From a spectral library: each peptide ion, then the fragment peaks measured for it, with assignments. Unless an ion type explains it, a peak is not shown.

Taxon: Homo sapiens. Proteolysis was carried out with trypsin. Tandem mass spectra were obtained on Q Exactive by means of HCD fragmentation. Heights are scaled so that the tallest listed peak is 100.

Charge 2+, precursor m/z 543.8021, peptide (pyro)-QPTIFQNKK
-----
- 181.097 (33) <a2>
- 187.144 (92) <int(TI-CO)>
- 191.082 (3) <b2-H2O>
- 197.128 (4) <int(TI-H2O)>
- 209.092 (52) <b2>
- 215.139 (15) <int(TI)>
- 243.110 (3) <int(QN)>
- 243.145 (25) <int(NK)>
- 257.196 (5) <y2-H2O>
- 275.207 (16) <y2>
- 276.134 (20) <int(FQ)>
- 282.145 (14) <a3>
- 292.131 (7) <b3-H2O>
- 310.139 (36) <b3>
- 371.204 (7) <int(QNK)>
- 372.223 (8) <y3-NH3>
- 389.252 (35) <y3>
- 390.177 (10) <int(FQN)>
- 395.230 (30) <a4>
- 405.213 (6) <b4-H2O>
- 423.226 (11) <b4>
- 499.301 (15) <y4-H2O>
- 500.282 (24) <y4-NH3>
- 517.309 (15) <y4>
- 647.353 (15) <y5-NH3>
- 664.378 (100) <y5>
- 777.464 (13) <y6>
- 878.508 (21) <y7>
-----
Chance of being right: 0.99